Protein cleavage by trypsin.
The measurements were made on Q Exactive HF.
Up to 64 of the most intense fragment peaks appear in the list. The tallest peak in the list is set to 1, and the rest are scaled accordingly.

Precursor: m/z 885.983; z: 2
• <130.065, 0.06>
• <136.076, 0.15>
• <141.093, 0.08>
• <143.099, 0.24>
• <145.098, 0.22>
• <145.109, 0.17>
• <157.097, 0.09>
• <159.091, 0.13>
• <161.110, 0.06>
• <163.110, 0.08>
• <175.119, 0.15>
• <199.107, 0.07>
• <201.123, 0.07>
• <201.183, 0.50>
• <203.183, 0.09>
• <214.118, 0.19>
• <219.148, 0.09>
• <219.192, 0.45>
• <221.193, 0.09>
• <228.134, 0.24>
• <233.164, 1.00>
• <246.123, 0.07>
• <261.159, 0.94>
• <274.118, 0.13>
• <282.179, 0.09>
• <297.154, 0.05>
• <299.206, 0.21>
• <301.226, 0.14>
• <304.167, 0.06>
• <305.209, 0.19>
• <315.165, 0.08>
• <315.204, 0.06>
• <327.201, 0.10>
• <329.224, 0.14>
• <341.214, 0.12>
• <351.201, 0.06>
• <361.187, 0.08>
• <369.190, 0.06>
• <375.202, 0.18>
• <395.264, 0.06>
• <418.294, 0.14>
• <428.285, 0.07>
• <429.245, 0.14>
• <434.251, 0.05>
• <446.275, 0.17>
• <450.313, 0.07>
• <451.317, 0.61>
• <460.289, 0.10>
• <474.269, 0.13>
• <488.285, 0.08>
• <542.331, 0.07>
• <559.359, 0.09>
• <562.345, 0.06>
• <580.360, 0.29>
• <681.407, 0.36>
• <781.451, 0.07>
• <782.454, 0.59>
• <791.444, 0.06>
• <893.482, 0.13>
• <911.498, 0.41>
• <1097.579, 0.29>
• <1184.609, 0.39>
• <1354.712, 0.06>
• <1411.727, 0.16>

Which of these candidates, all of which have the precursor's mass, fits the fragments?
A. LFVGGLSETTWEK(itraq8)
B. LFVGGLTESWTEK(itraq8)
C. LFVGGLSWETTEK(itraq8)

C fits best.

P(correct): 99%
Peak identities: 157.097 [internal VG], 159.091 [W immonium], 201.123 [internal LS], 214.118 [internal VGG], 228.134 [internal GGL], 233.164 [a2], 246.123 [internal SW-CO], 261.159 [b2], 274.118 [internal SW], 304.167 [internal FVG], 315.165 [internal GGLS], 327.201 [internal VGGL], 361.187 [internal FVGG], 446.275 [a5], 451.317 [y1], 474.269 [b5], 562.345 [y2-H2O], 580.360 [y2], 681.407 [y3], 782.454 [y4], 893.482 [y5-H2O], 911.498 [y5], 1097.579 [y6], 1184.609 [y7], 1354.712 [y9], 1411.727 [y10]